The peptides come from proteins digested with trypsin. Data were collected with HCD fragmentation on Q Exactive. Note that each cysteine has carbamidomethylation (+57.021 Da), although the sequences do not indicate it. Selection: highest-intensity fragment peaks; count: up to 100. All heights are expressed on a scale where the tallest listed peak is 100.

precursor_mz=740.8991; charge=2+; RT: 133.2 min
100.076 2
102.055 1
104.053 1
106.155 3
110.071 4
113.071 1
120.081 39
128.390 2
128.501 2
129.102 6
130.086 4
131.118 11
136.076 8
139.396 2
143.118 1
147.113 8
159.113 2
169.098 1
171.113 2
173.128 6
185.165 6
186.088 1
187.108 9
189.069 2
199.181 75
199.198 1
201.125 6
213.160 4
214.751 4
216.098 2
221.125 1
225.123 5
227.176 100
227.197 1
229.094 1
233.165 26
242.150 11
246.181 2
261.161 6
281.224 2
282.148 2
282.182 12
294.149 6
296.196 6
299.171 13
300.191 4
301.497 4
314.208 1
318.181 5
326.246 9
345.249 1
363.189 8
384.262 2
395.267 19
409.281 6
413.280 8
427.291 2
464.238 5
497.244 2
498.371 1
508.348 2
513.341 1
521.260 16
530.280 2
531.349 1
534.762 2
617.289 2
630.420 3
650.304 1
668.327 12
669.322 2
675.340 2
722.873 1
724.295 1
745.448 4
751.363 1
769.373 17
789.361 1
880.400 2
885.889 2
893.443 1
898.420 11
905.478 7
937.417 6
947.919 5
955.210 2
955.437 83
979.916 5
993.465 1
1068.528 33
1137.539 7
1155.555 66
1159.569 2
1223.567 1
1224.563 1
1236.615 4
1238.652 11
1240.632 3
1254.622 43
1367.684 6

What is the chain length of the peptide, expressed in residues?
14 amino acid residues.

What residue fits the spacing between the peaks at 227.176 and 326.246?
Spacing 99.070 -> valine (V), residue mass 99.068.

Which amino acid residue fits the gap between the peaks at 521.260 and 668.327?
The difference is 147.067, which corresponds to phenylalanine (F), residue mass 147.068.

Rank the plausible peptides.
ILVSIGETFGTSEK (almost certain, 99%)

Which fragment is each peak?
102.055 → imm. E
120.081 → imm. F
129.102 → y1-H2O
130.086 → y1-NH3
143.118 → int. IG-CO
147.113 → y1
159.113 → int. VS-CO
169.098 → int. VS-H2O
171.113 → int. IG
173.128 → int. SI-CO
185.165 → int. LV-CO
187.108 → int. VS
199.181 → a2
201.125 → int. SI
213.160 → int. LV
227.176 → b2
282.182 → int. LVS-H2O
300.191 → int. LVS
326.246 → b3
363.189 → y3
395.267 → b4-H2O
413.280 → b4
464.238 → y4
508.348 → b5-H2O
521.260 → y5
534.762 → y10^2
668.327 → y6
751.363 → y7-H2O
769.373 → y7
880.400 → y8-H2O
898.420 → y8
937.417 → y9-H2O
955.437 → y9
1068.528 → y10
1137.539 → y11-H2O
1155.555 → y11
1236.615 → y12-H2O
1254.622 → y12